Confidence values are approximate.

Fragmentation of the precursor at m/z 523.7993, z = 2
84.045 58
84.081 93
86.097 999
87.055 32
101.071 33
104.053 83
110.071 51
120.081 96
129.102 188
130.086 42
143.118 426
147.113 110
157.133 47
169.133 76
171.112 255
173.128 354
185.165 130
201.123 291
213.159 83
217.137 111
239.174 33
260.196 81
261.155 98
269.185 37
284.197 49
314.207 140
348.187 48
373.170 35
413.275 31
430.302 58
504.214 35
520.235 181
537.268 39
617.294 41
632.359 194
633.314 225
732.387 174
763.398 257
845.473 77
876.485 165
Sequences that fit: {"AVIMSDGIIK": "95%"}
Mods: none | Mass error: -0.1 ppm | Matched intensity: 60% | Backbone bonds with an ion: 6 of 9 | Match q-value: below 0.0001
Peaks accounted for:
86.10 immonium L/I
143.12 a2
763.40 y7
171.11 b2
632.36 y6
129.10 y1-18
876.49 y8
185.17 internal VI-28
147.11 y1
84.08 immonium K-17
213.16 internal VI
104.05 immonium M
260.20 y2
430.30 y4
284.20 b3
130.09 y1-17
617.29 b6
373.17 internal SDGI
413.28 y4-17

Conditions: The analysed material came from Maribacter sp. MAR_2009_72. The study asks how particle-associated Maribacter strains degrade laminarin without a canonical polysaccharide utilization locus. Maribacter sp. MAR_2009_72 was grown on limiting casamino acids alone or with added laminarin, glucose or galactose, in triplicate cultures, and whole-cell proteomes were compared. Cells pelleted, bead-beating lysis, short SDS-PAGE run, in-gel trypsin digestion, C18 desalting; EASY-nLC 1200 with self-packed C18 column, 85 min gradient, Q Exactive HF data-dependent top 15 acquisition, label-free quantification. Recorded for this sample: strain: MAR_2009_72 (DSM 29384); material: cells; medium: HaHa_100V with 0.3 g/L casamino acids; treatment: galactose; dose: 2 g/L; time: harvest at OD600 0.25. Digestion was done with trypsin. MS2 spectra: HCD, acquired on Q Exactive HF.